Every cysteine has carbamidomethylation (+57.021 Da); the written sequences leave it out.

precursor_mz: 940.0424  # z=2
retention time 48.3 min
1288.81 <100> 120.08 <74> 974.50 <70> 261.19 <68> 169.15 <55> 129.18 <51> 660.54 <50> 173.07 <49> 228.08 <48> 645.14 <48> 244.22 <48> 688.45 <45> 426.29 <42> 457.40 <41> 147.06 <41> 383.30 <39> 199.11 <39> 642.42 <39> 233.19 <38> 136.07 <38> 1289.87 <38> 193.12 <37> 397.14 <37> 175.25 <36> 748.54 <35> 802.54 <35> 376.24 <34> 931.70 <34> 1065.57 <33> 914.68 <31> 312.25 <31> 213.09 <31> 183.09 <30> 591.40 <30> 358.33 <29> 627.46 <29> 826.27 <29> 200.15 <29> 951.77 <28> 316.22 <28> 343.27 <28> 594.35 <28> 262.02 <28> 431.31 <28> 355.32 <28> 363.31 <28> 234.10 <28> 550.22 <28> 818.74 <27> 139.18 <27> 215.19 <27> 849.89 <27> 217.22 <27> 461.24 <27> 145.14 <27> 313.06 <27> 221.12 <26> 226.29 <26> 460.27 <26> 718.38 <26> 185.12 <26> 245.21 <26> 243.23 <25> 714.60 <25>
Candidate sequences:
  TAAFSLPLLHNLNINLK (high, 90%)
Precursor error: -1.3 ppm
Bonds covered: 7 of 16
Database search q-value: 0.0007
Protein: ATP-dependent RNA helicase DeaD (deaD, P57453)
Residues: 57-73
Observed mass: 1878.070 Da
Assignments:
y11	1288.81
immonium F	120.08
y1-H2O	129.18
b2	173.07
y11++	645.14
b3	244.22
b7	688.45
y1	147.06
y11 M+1	1289.87
b9	914.68
b6	591.40
a4	363.31
y14++	818.74
a2	145.14
b3-H2O	226.29
b5-H2O	460.27
y2-NH3	243.23
y6	714.60

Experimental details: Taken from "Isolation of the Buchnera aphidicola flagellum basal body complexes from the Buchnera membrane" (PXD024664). Organism of origin: Buchnera aphidicola str. APS (Acyrthosiphon pisum). Sample conditions: strain: APS (symbiont of Acyrthosiphon pisum); material: Buchnera cells isolated from pea aphids; host: Acyrthosiphon pisum line LSR1, 4th instar. Protease for the digest: trypsin. The experiment used Orbitrap Fusion as its mass spectrometer. Fragments were measured at unit resolution, so match them within 0.5 m/z.